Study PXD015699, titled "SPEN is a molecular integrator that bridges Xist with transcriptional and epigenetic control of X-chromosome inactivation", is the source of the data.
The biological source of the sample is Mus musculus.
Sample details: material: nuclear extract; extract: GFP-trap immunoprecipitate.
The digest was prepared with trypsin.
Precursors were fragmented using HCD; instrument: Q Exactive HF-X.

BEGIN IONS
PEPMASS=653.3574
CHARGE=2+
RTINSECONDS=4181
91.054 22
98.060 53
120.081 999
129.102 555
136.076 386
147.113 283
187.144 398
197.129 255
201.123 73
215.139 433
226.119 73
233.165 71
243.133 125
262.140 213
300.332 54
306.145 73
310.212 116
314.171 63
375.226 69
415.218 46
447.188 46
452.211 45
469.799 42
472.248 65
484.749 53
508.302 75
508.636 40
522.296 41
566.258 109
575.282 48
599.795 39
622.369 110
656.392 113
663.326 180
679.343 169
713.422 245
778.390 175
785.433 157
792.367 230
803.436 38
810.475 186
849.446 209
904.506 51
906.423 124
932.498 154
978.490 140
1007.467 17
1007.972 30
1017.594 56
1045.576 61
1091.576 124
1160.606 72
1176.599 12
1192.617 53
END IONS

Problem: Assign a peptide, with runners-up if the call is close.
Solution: {"ITLEAVLNTTCK": "99%"}

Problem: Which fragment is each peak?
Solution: 129.10 y1-H2O, 147.11 y1, 187.14 a2, 197.13 b2-H2O, 215.14 b2, 310.21 b3-H2O, 314.17 LEA internal, 415.22 TLEA internal, 452.21 y4, 566.26 y5, 679.34 y6, 849.45 y8, 978.49 y9, 1091.58 y10, 1192.62 y11

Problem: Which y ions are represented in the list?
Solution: y1, y4, y5, y6, y8, y9, y10 and y11.

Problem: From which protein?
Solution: Zinc finger CCHC domain-containing protein 17 (Zcchc17, Q9ESX4), residues 123 to 134.

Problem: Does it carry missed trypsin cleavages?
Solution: It has none.

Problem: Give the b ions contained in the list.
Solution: b2.